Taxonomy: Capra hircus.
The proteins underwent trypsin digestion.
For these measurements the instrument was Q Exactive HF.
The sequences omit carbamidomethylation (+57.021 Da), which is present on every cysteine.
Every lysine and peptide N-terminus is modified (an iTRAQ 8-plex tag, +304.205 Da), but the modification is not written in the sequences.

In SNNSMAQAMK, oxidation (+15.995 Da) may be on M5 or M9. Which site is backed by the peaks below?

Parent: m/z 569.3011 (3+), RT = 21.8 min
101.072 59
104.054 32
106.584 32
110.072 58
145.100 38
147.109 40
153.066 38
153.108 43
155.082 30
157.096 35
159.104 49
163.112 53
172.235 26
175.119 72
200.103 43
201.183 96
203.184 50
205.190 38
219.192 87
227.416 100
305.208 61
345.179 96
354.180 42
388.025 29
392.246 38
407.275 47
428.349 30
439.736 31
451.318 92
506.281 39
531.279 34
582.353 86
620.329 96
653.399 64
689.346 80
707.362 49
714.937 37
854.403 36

Site = M5; peptide = SNNSM[Oxidation]AQAMK. Take y2 at 582.353, y3 at 653.399 and b5 at 854.403: this evidence fits M5 and not M9.

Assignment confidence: highly likely, 90%
Assignments: 101.07 is Imm-Q; 104.05 is Imm-M; 392.25 is b1; 451.32 is y1; 506.28 is b2; 582.35 is y2; 620.33 is b3; 653.40 is y3; 689.35 is b4-H2O; 707.36 is b4; 854.40 is b5